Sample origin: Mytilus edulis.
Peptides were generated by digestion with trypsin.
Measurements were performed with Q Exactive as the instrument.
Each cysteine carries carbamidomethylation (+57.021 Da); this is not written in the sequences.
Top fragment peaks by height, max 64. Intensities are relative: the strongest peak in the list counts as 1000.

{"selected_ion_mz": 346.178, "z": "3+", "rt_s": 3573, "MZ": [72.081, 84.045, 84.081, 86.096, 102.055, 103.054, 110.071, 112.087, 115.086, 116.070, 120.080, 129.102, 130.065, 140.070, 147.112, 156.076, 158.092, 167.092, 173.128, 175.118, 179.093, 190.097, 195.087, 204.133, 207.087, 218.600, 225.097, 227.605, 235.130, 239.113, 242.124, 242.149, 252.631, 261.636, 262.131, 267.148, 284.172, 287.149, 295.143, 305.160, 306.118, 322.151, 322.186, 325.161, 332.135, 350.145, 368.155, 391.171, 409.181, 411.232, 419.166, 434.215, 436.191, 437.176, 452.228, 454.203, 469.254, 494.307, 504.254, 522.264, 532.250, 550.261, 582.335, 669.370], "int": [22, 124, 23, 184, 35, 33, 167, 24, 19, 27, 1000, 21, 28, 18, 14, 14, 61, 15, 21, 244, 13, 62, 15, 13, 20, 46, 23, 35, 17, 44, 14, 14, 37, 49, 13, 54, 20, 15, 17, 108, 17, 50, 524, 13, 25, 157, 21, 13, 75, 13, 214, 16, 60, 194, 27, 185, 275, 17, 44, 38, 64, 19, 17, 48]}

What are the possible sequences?
ETHSIFFR
How sure: firm, 99%
Could also be: none

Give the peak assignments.
175.118 y1
322.186 y2
469.254 y3
235.130 y3^2
582.335 y4
669.370 y5
368.155 b3
158.092 y1-NH3
305.160 y2-NH3
452.228 y3-NH3
350.145 b3-H2O
437.176 b4-H2O
550.261 b5-H2O
102.055 a1
207.087 internal-HS-H2O
225.097 internal-HS
239.113 internal-TH
267.148 internal-FF-CO
295.143 internal-FF
84.045 imm(E-H2O)
86.096 imm(L/I)
110.071 imm(H)
112.087 imm(R-NH3)
120.080 imm(F)

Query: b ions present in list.
b3.

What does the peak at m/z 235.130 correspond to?
Ion y3^2 is the peak at m/z 235.130: the last 3 residues (FFR), charge 2+.